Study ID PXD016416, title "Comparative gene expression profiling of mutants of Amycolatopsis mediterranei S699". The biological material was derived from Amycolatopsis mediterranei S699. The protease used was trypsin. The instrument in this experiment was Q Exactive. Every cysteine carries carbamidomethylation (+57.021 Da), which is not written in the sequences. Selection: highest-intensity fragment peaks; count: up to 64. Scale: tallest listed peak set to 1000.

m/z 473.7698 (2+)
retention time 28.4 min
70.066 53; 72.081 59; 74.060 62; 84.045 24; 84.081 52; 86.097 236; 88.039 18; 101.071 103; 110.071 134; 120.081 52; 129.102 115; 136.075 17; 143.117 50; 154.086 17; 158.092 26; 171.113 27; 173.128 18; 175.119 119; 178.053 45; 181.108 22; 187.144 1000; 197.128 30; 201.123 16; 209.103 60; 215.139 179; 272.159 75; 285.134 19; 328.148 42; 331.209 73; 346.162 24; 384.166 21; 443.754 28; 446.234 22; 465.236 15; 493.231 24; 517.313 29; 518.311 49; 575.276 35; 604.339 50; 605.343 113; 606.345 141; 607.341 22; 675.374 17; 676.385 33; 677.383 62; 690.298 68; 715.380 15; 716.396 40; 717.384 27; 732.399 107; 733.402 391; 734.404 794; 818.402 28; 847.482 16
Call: TLGASGATIR 99%
Precursor mass error: +0.7 ppm
Bond coverage: 5 of 9
Measured neutral mass: 945.525 Da
Order taken from the database: T1-L2, G6-I9
Peak identities: a1 = 74.060, immonium L/I = 86.097, y1-NH3 = 158.092, y1 = 175.119, a2 = 187.144, b2-H2O = 197.128, b2 = 215.139, b3 = 272.159, y5 = 517.313, y6 = 604.339, y7 = 675.374, y8 = 732.399